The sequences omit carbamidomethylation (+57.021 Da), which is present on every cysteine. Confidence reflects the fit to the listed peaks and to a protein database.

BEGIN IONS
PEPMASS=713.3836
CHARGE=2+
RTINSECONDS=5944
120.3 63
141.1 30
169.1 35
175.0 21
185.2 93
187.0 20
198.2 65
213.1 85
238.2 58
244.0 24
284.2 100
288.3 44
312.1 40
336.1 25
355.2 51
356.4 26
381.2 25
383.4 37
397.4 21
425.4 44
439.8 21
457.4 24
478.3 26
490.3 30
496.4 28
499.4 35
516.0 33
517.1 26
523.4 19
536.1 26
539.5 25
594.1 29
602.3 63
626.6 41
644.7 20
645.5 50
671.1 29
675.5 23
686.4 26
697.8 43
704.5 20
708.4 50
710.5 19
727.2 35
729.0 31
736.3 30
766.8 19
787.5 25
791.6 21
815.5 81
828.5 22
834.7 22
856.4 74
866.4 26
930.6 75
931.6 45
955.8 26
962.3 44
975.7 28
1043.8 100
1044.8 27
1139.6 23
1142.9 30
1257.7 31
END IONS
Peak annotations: 1043.8 = y(9) | 284.2 = b(3) | 815.5 = y(7) | 930.6 = y(8) | 645.5 = y(5) | 931.6 = y(8) M+1 | 288.3 = y(2) | 383.4 = b(4) | 169.1 = b(2) | 1257.7 = y(11) | 1142.9 = y(10) | 141.1 = a(2) | 496.4 = b(5) | 1044.8 = y(9) M+1 | 478.3 = b(5)-H2O | 175.0 = y(1) | 704.5 = precursor-H2O²⁺
ID: APDVLDGIEEVLR (confident)
Chemical formula: C62H104N16O22
Monoisotopic mass: 1424.7511 Da
Matched intensity: 32%
Bonds covered: 8 of 12
Measured neutral mass: 1424.753 Da
Stretches of unproven order: A1-P2, G7-I8, E9-V11

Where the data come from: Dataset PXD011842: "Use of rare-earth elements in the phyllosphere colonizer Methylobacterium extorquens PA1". The origin of the sample is Methylorubrum extorquens PA1. Digested with trypsin. Instrument = Orbitrap Fusion; fragmentation = HCD. MS2 resolution: low (0.5 m/z tolerance).